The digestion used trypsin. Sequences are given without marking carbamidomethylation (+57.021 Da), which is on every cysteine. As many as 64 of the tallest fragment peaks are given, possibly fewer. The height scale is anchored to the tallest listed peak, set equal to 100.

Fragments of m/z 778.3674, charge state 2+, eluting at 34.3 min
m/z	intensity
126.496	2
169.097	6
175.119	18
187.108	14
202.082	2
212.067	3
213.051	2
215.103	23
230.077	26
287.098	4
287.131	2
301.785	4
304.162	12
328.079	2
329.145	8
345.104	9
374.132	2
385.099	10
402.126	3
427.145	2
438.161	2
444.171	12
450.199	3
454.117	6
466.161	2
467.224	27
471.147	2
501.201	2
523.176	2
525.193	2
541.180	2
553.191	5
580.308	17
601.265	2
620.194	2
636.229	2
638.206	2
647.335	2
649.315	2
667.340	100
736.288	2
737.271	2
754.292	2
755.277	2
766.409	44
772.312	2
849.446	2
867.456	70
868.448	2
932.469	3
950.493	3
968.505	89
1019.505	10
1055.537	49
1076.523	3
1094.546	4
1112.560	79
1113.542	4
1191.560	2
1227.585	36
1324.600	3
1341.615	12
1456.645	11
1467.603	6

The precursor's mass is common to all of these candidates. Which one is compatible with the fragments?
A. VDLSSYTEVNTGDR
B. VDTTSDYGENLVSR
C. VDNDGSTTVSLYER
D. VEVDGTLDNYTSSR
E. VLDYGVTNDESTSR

Answer: C
Matching the b and y ions to the spectrum gives 4 for A, 4 for B, 15 for C, 2 for D and 3 for E.

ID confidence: secure, 99%
Peak annotations: {"667.34": "y5", "968.51": "y8", "1112.56": "y10", "867.46": "y7", "1055.54": "y9", "766.41": "y6", "1227.59": "y11", "467.22": "y3", "230.08": "internal DN", "215.10": "b2", "175.12": "y1", "580.31": "y4", "187.11": "a2", "304.16": "y2", "444.17": "b4", "1456.65": "y13", "345.10": "internal DND", "329.15": "b3", "287.10": "internal NDG", "1094.55": "y10-H2O", "950.49": "y8-H2O", "402.13": "internal DNDG", "1324.60": "y12-NH3", "450.20": "y3-NH3", "772.31": "b8-H2O", "202.08": "internal DN-CO", "849.45": "y7-H2O", "374.13": "internal NDGS", "287.13": "y2-NH3", "427.15": "b4-NH3"}